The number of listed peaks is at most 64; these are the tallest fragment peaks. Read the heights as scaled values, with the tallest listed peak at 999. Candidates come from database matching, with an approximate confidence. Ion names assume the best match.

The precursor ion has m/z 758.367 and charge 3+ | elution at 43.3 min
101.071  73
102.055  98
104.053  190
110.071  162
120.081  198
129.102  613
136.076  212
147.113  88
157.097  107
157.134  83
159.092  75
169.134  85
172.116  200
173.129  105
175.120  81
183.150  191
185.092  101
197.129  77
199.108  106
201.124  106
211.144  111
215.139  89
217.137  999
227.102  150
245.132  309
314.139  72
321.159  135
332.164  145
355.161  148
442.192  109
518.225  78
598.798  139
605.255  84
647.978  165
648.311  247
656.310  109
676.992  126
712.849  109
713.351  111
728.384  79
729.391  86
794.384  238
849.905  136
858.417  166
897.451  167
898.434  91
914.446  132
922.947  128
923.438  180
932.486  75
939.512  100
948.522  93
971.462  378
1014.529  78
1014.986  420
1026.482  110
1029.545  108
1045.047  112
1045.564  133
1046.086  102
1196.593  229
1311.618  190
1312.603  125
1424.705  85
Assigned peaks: [(147.113, "y1+"), (321.159, "y2+"), (897.451, "y6+"), (1026.482, "y7+"), (1196.593, "y9+"), (598.798, "y9++"), (1311.618, "y10+"), (656.310, "y10++"), (1424.705, "y11+"), (712.849, "y11++"), (794.384, "y12++"), (858.417, "y13++"), (922.947, "y14++"), (971.462, "y15++"), (647.978, "y15+++"), (1014.986, "y16++"), (676.992, "y16+++"), (245.132, "b2+"), (332.164, "b3+"), (129.102, "y1-H2O+"), (849.905, "y13-NH3++"), (217.137, "a2+"), (157.097, "SP-CO internal"), (173.129, "IS-CO internal"), (185.092, "SP internal"), (199.108, "PE-CO internal"), (201.124, "IS internal"), (227.102, "PE internal"), (355.161, "PEQ internal"), (442.192, "SPEQ internal"), (518.225, "PEQY internal"), (101.071, "Imm-Q"), (102.055, "Imm-E"), (104.053, "Imm-M"), (136.076, "Imm-Y"), (159.092, "Imm-W"), (648.311, "y15+++ isotope"), (713.351, "y11++ isotope")]
Peptide matches:
1. MISPEQYIDGLEWRYAC[+71.0371]K, fair

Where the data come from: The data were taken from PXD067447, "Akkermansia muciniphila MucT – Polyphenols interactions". Sampled organism(s): Akkermansia muciniphila ATCC BAA-835. Recorded for this sample: strain: MucT (ATCC BAA-835); material: cells; medium: basal medium; treatment: vehicle control; time: 12 h. Enzyme: trypsin. Instrument used: Orbitrap Exploris 480. Fragmentation used: HCD.